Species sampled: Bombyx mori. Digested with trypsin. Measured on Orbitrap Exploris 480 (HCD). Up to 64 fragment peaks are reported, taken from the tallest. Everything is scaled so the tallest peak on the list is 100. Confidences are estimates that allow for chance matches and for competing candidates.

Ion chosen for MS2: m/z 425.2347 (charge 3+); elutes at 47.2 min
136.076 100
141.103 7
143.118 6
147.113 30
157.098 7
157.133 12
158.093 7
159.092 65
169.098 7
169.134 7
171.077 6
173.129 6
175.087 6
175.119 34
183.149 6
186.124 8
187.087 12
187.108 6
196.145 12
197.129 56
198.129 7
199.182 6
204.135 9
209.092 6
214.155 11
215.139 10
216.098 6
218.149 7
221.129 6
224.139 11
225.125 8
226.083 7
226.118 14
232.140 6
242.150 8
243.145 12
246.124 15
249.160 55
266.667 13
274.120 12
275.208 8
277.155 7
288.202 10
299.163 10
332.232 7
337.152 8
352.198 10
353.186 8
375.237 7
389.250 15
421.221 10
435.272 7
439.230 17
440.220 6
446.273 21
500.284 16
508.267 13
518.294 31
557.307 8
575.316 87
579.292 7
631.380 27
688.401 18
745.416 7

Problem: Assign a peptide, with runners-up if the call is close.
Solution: QIQSWIENKK
Assignment confidence: 99%

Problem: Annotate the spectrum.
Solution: y1 at 147.113, immonium W at 159.092, a2 at 214.155, b2-H2O at 224.139, b2-NH3 at 225.125, b2 at 242.150, y2 at 275.208, b3-H2O at 352.198, b3-NH3 at 353.186, y3 at 389.250, b4-H2O at 439.230, y4-H2O at 500.284, y8-NH3^2 at 508.267, y4 at 518.294, y5 at 631.380

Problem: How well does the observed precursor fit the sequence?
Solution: m/z calculated: 425.2348. Resulting error: -0.3 ppm.

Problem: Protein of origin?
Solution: Vitellogenin (VG, Q27309), residues 516 to 525; number of other genes with the same peptide: 1.

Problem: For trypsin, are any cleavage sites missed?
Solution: No cut occurred after K9, so the count is 1.